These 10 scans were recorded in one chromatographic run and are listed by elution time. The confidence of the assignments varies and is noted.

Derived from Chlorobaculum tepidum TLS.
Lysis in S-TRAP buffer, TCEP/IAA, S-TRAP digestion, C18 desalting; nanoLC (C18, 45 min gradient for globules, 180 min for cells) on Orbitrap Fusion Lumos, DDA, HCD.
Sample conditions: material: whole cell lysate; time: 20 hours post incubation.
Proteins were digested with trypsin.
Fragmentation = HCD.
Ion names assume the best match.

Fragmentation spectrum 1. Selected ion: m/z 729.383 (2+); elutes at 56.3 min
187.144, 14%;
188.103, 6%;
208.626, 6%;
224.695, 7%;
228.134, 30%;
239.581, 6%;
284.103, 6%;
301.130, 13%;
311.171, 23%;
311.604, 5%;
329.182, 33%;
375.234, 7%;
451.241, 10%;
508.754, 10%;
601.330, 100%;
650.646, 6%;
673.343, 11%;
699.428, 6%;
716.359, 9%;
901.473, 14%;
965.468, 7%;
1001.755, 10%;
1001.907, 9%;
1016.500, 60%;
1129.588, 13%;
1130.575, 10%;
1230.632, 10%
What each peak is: {"y3 +VTR": 375.23, "y5 +PE": 601.33, "y6 +D": 716.36, "y8 +GK": 901.47, "y8²⁺": 451.24, "y9 +N(deam)": 1016.50, "y9²⁺": 508.75, "y10 +I": 1129.59, "y11 +T": 1230.63, "b2 +IN": 228.13, "b3 +T": 329.18, "b3-H2O": 311.17}
Ranked matches:
#1 INTIN(deam)GKDPEVTR - high

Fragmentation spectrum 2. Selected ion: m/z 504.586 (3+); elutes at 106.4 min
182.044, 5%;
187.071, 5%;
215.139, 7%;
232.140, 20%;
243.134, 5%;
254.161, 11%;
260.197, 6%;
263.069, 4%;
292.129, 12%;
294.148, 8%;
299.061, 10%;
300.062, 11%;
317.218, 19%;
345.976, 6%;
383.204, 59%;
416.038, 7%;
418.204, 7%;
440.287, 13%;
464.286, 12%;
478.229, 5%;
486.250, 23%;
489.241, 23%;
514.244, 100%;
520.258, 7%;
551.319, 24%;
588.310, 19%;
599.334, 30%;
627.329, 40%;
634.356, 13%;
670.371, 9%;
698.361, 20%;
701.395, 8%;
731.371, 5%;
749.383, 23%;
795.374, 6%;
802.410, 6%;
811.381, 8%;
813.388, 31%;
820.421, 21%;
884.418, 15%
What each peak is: {"y2 +LK": 260.20, "y3 +G": 317.22, "y4 +F": 464.29, "y5 +S": 551.32, "y8 +ADM(ox)": 884.42, "b2 +RP": 254.16, "b3 +E": 383.20, "b4 +M": 514.24, "b5 +I": 627.33, "b6 +A": 698.36, "b7 +D": 813.39, "y6-CH4SO": 634.36, "y7-CH4SO": 749.38, "y8-CH4SO": 820.42, "b7-H2O": 795.37, "a4": 486.25, "a5": 599.33, "a6": 670.37, "int(AD)": 187.07, "int(DM(ox))": 263.07, "int(SFG)": 292.13}
Ranked matches:
#1 RPEMIADM(ox)SFGLK as its M+1 isotope - high

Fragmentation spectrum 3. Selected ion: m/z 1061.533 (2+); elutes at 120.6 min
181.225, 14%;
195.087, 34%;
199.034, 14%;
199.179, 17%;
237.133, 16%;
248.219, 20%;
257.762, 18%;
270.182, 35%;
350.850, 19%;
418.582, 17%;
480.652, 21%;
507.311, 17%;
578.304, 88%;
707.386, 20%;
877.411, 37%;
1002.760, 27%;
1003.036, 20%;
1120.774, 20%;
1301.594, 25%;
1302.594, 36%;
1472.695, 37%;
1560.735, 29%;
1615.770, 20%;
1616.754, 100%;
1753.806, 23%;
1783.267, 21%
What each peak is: {"y4": 578.30, "y11": 1301.59, "y15": 1615.77, "b3 +IGV": 270.18, "b8": 707.39, "y11 isotope": 1302.59}
Ranked matches:
#1 IGVVHGSGIGGMTVYDQQFR as its M+1 isotope - fairly high

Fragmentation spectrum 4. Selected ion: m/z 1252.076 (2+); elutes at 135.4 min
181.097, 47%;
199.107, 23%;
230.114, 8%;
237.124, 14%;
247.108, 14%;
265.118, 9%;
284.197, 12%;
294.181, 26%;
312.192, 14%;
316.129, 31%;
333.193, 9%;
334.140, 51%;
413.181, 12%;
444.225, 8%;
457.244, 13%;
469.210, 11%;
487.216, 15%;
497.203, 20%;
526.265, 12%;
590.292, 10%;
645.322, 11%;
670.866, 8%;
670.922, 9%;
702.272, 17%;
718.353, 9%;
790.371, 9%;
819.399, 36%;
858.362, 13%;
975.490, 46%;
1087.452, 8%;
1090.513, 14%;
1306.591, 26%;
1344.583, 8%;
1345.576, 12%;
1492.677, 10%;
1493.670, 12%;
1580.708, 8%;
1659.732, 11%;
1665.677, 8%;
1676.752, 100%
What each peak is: {"y2 +WK": 333.19, "y4 +EQ": 590.29, "y5 +Q": 718.35, "y6 +T": 819.40, "y8 +GV": 975.49, "y9 +D": 1090.51, "y11 +SE": 1306.59, "y12 +W": 1492.68, "y14 +PS": 1676.75, "b2 +YT": 265.12, "y3-NH3": 444.23, "y14-NH3": 1659.73, "b2-H2O": 247.11, "b3-H2O": 334.14, "b4-H2O": 497.20, "a2": 237.12, "int(PT-H2O)": 181.10, "int(PT)": 199.11, "int(TQ)": 230.11, "int(PTI-H2O)": 294.18, "int(PTI)": 312.19, "int(TQEQ)": 487.22, "int(PSWSED)": 702.27, "y12 isotope": 1493.67}
Ranked matches:
#1 YTSYPTIPSWSEDGVTQEQWK as its M+1 isotope - high

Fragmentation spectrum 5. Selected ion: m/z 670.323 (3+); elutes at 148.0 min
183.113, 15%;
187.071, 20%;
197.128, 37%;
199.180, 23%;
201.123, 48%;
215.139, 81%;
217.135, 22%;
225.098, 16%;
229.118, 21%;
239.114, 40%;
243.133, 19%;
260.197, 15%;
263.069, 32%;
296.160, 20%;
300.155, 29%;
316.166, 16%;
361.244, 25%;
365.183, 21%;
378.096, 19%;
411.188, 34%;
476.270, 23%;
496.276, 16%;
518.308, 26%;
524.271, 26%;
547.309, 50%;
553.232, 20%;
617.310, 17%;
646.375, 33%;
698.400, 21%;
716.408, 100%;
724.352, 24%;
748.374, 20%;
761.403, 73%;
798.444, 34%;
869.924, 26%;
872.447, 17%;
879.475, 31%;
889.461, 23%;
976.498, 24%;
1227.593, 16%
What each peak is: {"y4": 518.31, "y6 +PT": 716.41, "y7 +Y": 879.48, "b4": 553.23, "y6-H2O": 698.40}
Ranked matches:
#1 YLM(ox)EIDNSFYPTPVFR as its M+1 isotope - fairly high

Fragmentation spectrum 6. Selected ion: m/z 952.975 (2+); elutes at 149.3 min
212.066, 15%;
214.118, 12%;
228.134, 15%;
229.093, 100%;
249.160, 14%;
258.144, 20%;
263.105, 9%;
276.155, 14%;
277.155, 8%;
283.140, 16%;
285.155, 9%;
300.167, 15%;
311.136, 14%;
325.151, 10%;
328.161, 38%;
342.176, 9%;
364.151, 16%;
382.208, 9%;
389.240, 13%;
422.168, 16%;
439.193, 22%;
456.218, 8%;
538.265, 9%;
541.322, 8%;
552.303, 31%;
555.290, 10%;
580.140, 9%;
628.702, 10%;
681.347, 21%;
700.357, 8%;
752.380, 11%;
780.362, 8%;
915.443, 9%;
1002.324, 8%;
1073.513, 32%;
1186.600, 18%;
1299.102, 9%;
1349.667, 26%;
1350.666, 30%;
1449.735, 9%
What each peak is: {"y2 +EK": 276.16, "y3 +L": 389.24, "y4 +Y": 552.30, "y5 +E": 681.35, "y6 +A": 752.38, "y7 +Y": 915.44, "y9 +GT": 1073.51, "y10 +L": 1186.60, "y11 +Y": 1349.67, "b3 +NGG": 229.09, "b4 +V": 328.16, "b5 +Q": 456.22, "b6 +V": 555.29, "y2-H2O": 258.14, "b3-NH3": 212.07, "b4-NH3": 311.14, "b5-NH3": 439.19, "b6-NH3": 538.27, "a4": 300.17, "int(GGV)": 214.12, "int(VQ)": 228.13, "int(YL-CO)": 249.16, "int(YL)": 277.16, "int(GVQ)": 285.16, "int(GGVQ)": 342.18, "int(YAE)": 364.15, "y11 isotope": 1350.67}
Ranked matches:
#1 NGGVQVYLGTYAEYLEK as its M+1 isotope - high

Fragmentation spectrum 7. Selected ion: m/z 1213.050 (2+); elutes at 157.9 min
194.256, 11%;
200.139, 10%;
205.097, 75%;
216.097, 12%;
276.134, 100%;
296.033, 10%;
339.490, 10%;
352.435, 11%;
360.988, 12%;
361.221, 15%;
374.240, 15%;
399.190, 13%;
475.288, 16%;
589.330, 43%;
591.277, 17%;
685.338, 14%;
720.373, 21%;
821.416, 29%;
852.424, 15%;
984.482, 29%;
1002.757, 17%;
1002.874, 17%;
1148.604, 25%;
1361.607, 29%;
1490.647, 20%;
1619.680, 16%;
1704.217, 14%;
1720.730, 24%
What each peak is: {"y3 +NLK": 374.24, "y4 +T": 475.29, "y5 +N": 589.33, "y6 +M": 720.37, "y7 +T": 821.42, "y8 +Y": 984.48, "y11 +DFD": 1361.61, "y12 +E": 1490.65, "y13 +E": 1619.68, "y14 +T": 1720.73, "b2 +FG": 205.10, "b3 +A": 276.13, "b6 +LSD": 591.28, "int(NT)": 216.10}
Ranked matches:
#1 FGALSDLTEEDFDYTMNTNLK as its M+1 isotope - high

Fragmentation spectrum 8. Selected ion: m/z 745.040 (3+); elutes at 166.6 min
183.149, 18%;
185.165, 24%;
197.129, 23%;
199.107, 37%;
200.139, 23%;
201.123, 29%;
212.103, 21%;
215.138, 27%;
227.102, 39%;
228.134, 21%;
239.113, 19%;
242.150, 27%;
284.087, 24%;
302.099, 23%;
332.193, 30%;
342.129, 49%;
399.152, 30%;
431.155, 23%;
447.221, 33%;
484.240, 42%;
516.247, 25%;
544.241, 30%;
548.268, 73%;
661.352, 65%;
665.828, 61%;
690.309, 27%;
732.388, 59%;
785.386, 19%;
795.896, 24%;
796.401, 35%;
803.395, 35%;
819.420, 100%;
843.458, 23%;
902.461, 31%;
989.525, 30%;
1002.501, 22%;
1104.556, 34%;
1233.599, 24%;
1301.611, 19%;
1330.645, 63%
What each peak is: {"y3 +NAK": 332.19, "y4 +D": 447.22, "y5 +T": 548.27, "y6 +L": 661.35, "y7 +A": 732.39, "y8 +S": 819.42, "y10 +GL": 989.53, "y11 +D": 1104.56, "y12 +E": 1233.60, "y13 +P": 1330.65, "y13²⁺": 665.83, "b3 +EGD": 302.10, "b6 +FIQ": 690.31, "b7 +L": 803.40, "b8 +V": 902.46, "y2-H2O": 200.14, "y2-NH3": 201.12, "b3-H2O": 284.09, "b4-H2O": 431.16, "b5-H2O": 544.24, "b7-H2O": 785.39, "int(VP)": 197.13, "int(PE-CO)": 199.11, "int(LT)": 215.14, "int(PE)": 227.10, "int(IQ)": 242.15, "int(PED)": 342.13, "int(PEDG)": 399.15}
Ranked matches:
#1 EGDFIQLVPEDGLSALTDNAK as its M+1 isotope - high

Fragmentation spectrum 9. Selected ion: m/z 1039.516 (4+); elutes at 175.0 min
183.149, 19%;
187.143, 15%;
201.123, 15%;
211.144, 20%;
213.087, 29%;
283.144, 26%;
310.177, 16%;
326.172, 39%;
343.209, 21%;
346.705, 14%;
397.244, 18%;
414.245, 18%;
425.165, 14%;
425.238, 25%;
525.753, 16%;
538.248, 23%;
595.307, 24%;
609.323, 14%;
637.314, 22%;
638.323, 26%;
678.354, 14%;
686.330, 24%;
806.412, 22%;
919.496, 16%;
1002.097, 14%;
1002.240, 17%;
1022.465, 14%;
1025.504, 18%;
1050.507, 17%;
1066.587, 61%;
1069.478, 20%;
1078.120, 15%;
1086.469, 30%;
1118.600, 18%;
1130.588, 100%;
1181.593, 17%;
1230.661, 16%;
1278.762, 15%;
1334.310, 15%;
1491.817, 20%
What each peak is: {"y3 +PAR": 343.21, "y4 +A": 414.25, "y6 +YT": 678.35, "y7 +Q": 806.41, "y8 +L": 919.50, "y10 +AQ": 1118.60}
Ranked matches:
#1 LAPPPAQASGGGFTLQFGSFDSITNAEQM(ox)VAQLQYTAPAR as its M+1 isotope - low

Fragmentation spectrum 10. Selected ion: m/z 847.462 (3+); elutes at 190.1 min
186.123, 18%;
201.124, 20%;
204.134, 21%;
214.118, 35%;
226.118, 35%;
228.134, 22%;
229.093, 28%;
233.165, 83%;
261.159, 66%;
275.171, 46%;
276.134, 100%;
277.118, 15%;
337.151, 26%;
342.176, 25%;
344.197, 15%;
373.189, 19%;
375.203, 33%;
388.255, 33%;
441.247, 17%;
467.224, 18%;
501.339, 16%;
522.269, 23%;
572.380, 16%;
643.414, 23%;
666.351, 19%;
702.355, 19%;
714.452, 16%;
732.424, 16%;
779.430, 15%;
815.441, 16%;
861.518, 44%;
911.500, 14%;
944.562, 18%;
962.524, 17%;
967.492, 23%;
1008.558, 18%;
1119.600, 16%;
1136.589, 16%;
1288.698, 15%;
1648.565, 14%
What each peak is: {"y3 +GAK": 275.17, "y4 +I": 388.26, "y5 +L": 501.34, "y6 +A": 572.38, "y7 +A": 643.41, "y8 +A": 714.45, "y9 +F": 861.52, "y10 +M(ox)": 1008.56, "b2 +FQ": 276.13, "b3 +V": 375.20, "b6 +VNN": 702.36, "b7 +I": 815.44, "y2-NH3": 201.12, "y10-CH4SO": 944.56, "b8-NH3": 911.50, "int(VN-CO)": 186.12, "int(VN)": 214.12, "int(QV)": 228.13, "int(NN)": 229.09, "int(LF-CO)": 233.17, "int(LF)": 261.16, "int(NNI)": 342.18, "int(QVVN)": 441.25}
Ranked matches:
#1 FQVVNNILFLTNQM(ox)FAAALIGAK as its M+1 isotope - fairly high